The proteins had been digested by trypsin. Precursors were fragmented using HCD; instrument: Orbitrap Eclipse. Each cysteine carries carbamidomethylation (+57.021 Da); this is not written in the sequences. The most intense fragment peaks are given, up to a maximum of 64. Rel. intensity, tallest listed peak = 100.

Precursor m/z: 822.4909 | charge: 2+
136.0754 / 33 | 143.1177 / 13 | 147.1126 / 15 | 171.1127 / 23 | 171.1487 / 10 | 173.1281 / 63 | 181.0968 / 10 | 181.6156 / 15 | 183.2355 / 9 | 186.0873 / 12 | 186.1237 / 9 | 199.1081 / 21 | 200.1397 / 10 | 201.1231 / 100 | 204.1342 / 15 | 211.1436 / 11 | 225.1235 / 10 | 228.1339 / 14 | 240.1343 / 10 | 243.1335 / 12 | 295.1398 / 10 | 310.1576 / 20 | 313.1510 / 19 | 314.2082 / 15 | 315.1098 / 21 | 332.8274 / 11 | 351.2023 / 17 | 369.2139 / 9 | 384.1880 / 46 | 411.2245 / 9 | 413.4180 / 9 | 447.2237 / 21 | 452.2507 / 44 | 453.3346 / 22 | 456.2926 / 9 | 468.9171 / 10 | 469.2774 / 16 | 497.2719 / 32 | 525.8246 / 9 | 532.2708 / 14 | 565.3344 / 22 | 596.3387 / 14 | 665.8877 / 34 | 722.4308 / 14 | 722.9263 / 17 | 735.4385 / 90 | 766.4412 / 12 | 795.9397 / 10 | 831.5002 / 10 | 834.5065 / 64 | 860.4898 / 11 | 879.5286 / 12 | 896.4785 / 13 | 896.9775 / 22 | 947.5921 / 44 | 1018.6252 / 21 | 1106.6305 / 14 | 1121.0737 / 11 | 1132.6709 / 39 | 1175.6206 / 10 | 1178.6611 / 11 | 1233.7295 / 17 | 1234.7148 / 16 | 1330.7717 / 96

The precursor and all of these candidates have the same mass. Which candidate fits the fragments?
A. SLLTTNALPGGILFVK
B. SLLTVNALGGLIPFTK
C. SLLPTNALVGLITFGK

Candidate C, SLLPTNALVGLITFGK. The counts of b and y ions that match are 6 for A, 6 for B and 16 for C.

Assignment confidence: near certain, 99%
Peak labels: 147.11: y1, 204.13: y2, 351.20: y3, 452.25: y4, 565.33: y5, 735.44: y7, 834.51: y8, 947.59: y9, 1018.63: y10, 1132.67: y11, 1233.73: y12, 1330.77: y13, 665.89: y13 2+, 722.43: y14 2+, 201.12: b2, 314.21: b3, 186.12: y2-H2O, 173.13: a2, 143.12: internal GL-CO, 171.11: internal GL, 181.10: internal PT-H2O, 186.09: internal NA, 199.11: internal PT, 211.14: internal LP, 295.14: internal PTN-H2O, 313.15: internal PTN, 384.19: internal PTNA, 497.27: internal PTNAL, 596.34: internal PTNALV, 722.93: y14 2+ 13C